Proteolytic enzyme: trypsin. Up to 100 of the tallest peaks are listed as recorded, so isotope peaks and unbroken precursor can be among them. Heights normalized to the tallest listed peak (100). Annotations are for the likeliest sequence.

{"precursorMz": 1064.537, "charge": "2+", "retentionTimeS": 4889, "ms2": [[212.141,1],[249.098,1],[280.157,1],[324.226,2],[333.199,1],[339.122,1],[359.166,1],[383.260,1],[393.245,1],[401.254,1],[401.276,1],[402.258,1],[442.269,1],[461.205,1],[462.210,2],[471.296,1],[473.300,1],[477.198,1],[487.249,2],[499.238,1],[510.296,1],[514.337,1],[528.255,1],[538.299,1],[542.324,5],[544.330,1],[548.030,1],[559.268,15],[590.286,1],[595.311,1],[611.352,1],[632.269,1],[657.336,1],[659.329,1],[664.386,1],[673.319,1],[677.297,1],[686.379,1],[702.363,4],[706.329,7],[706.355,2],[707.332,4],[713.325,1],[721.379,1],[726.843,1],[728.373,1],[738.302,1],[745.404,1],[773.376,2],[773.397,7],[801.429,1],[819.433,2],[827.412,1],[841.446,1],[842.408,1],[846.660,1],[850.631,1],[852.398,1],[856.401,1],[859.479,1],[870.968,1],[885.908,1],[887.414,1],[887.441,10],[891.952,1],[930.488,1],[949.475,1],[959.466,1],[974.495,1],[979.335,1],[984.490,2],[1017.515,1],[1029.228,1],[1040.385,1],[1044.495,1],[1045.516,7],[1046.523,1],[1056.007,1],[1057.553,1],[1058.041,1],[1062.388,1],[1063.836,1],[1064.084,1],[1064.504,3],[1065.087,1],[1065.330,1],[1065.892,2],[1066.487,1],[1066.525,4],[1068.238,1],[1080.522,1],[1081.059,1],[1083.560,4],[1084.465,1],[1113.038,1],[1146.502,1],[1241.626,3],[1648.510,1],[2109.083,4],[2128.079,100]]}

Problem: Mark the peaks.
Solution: y4+ = 462.210 | y5+ +P = 559.268 | y6+ +F = 706.329 | y7+ +I = 819.433 | y9+ +PE = 1045.516 | y11+ +PV = 1241.626 | y17++ = 959.466 | b3+ +PII = 324.226 | b4+ +F = 471.296 | b5+ +A = 542.324 | b6+ +C(cam) = 702.363 | b7+ +A = 773.397 | b8+ +N = 887.441 | b9+ +P = 984.490 | b10+ +V = 1083.560 | b10-NH3+ = 1066.525 | a5+ = 514.337 | a7+ = 745.404 | parent-NH3++ = 1056.007 | PEIF internal = 487.249 | y6+ M+1 = 707.332 | y9+ M+1 = 1046.523

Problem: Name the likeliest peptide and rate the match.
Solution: {"PIIFAC(cam)ANPVPEIFPDEAK": 0.99}